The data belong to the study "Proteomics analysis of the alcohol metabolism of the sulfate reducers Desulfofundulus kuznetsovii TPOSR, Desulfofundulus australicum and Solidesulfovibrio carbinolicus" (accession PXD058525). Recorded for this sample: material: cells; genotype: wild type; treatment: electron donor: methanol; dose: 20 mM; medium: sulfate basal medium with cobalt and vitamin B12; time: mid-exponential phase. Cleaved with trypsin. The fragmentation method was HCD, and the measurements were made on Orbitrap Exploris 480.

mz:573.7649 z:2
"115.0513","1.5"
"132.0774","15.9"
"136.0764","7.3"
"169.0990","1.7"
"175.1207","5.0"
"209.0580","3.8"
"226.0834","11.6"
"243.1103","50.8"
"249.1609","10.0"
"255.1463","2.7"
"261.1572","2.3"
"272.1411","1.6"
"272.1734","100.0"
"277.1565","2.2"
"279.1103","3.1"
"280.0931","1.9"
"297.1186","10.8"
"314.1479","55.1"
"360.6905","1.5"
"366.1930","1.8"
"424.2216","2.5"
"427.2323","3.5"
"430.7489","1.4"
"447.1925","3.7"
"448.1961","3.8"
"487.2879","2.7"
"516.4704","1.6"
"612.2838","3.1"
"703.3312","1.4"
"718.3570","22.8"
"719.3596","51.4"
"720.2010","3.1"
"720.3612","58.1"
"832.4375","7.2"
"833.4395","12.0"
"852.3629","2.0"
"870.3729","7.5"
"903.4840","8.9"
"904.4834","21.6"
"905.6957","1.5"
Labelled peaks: 261.1572 is y3 +GGK, 424.2216 is y4 +Y, 612.2838 is y6 +GM, 870.3729 is y8 +EE, 277.1565 is b2 +YI, 852.3629 is y8-H2O, 249.1609 is a2, 136.0764 is imm Y
Candidate: YIEEGMYGGK
Estimated probability: 90%
Formula: C51H75N11O17S; Error: +7.8 ppm; Matched intensity: 7%; Order not shown by the fragments: Y1-I2, G5-M6, G8-K10